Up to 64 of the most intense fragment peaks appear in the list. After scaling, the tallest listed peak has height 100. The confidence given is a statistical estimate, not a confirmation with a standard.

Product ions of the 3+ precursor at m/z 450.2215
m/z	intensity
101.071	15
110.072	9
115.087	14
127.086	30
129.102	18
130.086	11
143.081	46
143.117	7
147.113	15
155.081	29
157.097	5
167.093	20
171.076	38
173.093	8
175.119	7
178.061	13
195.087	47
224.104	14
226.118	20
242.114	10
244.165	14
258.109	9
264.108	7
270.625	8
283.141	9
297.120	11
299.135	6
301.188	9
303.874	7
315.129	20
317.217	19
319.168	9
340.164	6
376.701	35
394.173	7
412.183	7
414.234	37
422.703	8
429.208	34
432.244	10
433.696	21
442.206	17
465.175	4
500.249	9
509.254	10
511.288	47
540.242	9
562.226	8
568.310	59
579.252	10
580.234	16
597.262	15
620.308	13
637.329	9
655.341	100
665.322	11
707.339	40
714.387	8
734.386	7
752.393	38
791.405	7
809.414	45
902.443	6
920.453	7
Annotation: 147.113 -> y1, 244.165 -> y2, 301.188 -> y3, 414.234 -> y4, 511.288 -> y5, 568.310 -> y6, 655.341 -> y7, 752.393 -> y8, 376.701 -> y8²⁺, 809.414 -> y9, 171.076 -> b2, 258.109 -> b3, 315.129 -> b4, 412.183 -> b5, 540.242 -> b6, 597.262 -> b7, 129.102 -> y1-H2O, 130.086 -> y1-NH3, 637.329 -> y7-H2O, 319.168 -> y7-H2O²⁺, 734.386 -> y8-H2O, 791.405 -> y9-H2O, 920.453 -> y10-NH3, 509.254 -> y11-NH3²⁺, 297.120 -> b4-H2O, 394.173 -> b5-H2O, 579.252 -> b7-H2O, 580.234 -> b7-NH3, 143.081 -> a2, 127.086 -> internal GP-CO, 155.081 -> internal GP, 224.104 -> internal SGP-H2O, 226.118 -> internal PQ, 242.114 -> internal SGP, 283.141 -> internal GPQ, 299.135 -> internal GPSG, 340.164 -> internal GPQG, 101.071 -> imm Q
Proposed peptide: GP[+15.9949]SGPQGPSGPP[+15.9949]GPK, 50% or GPSGP[+15.9949]QGPSGPP[+15.9949]GPK, 15% or another sequence or form, 35%
Same sequence; the site is what is uncertain.
Observed mass: 1347.643 Da

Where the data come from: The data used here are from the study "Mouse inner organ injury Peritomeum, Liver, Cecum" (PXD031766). The sample was obtained from Mus musculus. Proteins were proteolysed with trypsin. The fragmentation method was HCD, and the measurements were made on Q Exactive HF.